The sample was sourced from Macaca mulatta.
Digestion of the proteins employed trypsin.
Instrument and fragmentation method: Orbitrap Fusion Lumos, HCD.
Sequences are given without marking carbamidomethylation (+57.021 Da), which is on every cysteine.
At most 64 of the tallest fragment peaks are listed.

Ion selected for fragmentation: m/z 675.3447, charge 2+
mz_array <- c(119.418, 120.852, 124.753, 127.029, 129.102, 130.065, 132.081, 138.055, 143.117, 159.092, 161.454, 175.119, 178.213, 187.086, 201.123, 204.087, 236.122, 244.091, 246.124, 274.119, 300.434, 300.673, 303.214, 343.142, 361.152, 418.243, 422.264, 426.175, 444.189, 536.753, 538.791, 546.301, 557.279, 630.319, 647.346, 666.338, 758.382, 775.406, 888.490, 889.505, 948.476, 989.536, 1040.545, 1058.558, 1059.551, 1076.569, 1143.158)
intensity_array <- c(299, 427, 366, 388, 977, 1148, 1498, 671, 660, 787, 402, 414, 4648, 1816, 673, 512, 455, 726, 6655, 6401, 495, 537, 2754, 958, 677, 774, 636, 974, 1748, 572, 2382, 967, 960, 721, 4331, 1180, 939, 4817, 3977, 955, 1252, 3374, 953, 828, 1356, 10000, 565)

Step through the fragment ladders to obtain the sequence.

The precursor m/z of 675.3447 at charge 2+ translates to a neutral mass of 1348.675 Da.

y ladder, starting at 19.018 for water plus a proton, read from the C-terminus:
y2 303.214: +284.196 = a gap consistent with K + R
y3 418.243: +115.029 = D
y4 546.301: +128.058 = Q
y5 647.346: +101.045 = T
y6 775.406: +128.060 = Q
y7 888.490: +113.084 = L/I
y8 989.536: +101.046 = T
y9 1076.569: +87.033 = S
The gap from the last y ion to the whole peptide (MH+) is 273.11, which corresponds to a gap consistent with C(+57.02) + L/I, or S + W

b series, N-terminal residue first, counted from a proton (1.007):
b2 274.119: +273.112 = a gap consistent with C(+57.02) + L/I, or S + W
b3 361.152: +87.033 = S

Reading, N- to C-terminus: [gap 273.112]STLQTQD[gap 284.196] (unresolved stretches are given as masses). I and L are not distinguished.

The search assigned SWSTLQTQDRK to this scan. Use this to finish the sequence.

273.112 Da is SW, whose residues add up to 273.111.
284.196 Da is RK, whose residues add up to 284.196.
The peptide's calculated mass is 1348.674 Da.

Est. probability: 99%
Peak labels: 129.102: y1-H2O, 159.092: imm W, 244.091: int(QD), 246.124: a2, 274.119: b2, 303.214: y2, 343.142: b3-H2O, 361.152: b3, 418.243: y3, 444.189: b4-H2O, 538.791: y9++, 546.301: y4, 557.279: b5-H2O, 630.319: y5-NH3, 647.346: y5, 666.338: precursor-H2O++, 758.382: y6-NH3, 775.406: y6, 888.490: y7, 989.536: y8, 1058.558: y9-H2O, 1059.551: y9-NH3, 1076.569: y9